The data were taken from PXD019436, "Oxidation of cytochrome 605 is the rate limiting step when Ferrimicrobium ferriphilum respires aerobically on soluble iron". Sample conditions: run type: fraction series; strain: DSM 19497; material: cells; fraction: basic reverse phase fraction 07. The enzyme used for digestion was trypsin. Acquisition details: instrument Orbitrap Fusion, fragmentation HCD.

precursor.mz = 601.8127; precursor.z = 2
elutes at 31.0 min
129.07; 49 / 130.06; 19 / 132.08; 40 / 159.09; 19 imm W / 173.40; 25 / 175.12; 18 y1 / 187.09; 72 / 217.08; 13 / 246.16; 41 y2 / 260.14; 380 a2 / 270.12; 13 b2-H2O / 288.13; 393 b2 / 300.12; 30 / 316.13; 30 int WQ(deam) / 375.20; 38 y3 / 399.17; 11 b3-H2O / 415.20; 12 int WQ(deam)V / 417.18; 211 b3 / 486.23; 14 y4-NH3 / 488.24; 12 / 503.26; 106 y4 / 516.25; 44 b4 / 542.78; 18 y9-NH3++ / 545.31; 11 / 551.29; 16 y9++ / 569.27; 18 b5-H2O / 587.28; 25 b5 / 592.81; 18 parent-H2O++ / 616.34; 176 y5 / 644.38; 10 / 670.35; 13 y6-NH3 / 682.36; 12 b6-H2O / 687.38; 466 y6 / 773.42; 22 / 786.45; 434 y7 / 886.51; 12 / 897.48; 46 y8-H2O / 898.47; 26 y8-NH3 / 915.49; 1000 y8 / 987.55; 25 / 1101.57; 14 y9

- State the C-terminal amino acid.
  R, that is, arginine.

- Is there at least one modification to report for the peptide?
  Yes. The peptide carries the following: deamidation on Q3.

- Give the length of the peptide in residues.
  Length: 10 residues.

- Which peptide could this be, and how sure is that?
  TWQ(deam)VALQEAR
Estimated confidence: very strong

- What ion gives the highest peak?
  m/z 915.49 is y8: the last 8 residues (QVALQEAR), charge 1+.

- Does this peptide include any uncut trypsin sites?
  No, none.